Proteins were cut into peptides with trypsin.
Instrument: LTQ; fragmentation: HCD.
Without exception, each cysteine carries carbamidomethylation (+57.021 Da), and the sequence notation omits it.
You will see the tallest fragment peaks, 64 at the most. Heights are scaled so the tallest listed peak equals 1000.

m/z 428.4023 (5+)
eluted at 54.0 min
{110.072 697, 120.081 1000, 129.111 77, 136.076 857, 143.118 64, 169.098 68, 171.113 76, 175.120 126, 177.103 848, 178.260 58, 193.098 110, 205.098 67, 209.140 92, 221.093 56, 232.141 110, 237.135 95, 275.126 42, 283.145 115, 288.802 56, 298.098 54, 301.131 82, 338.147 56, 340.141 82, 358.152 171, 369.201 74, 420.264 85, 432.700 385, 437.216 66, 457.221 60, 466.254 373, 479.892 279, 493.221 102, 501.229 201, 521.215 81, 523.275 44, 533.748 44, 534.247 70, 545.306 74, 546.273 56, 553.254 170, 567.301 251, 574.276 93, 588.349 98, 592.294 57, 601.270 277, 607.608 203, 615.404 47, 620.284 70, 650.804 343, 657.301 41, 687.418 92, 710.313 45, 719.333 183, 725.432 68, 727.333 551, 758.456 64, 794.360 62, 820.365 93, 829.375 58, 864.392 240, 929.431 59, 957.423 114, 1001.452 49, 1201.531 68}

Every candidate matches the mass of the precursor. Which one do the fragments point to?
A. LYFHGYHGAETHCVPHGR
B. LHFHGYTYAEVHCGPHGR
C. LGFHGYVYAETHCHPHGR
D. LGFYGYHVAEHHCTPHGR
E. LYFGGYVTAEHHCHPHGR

Answer: D
For the b and y ions, the match counts are 4 for A, 7 for B, 10 for C, 21 for D and 9 for E.

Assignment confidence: near certain
Assignments: 110.072 is immonium H | 120.081 is immonium F | 136.076 is immonium Y | 143.118 is a2 | 171.113 is b2 | 175.120 is y1 | 177.103 is GF-CO internal | 193.098 is YG-CO internal | 205.098 is GF internal | 209.140 is HV-CO internal | 221.093 is YG internal | 232.141 is y2 | 237.135 is HV internal | 275.126 is HH internal | 288.802 is y7+++ | 298.098 is HC internal | 301.131 is YH internal | 338.147 is AEH internal | 358.152 is GYH internal | 369.201 is y3 | 432.700 is y7++ | 437.216 is HVAE internal | 457.221 is GYHV internal | 466.254 is y4 | 479.892 is y12+++ | 501.229 is y8++ | 521.215 is YGYH internal | 534.247 is y13+++ | 553.254 is y14+++ | 567.301 is y5 | 601.270 is y10++ | 607.608 is y15+++ | 650.804 is y11++ | 710.313 is y6-NH3 | 719.333 is y12++ | 727.333 is y6 | 829.375 is y14++ | 864.392 is y7 | 1001.452 is y8 | 1201.531 is y10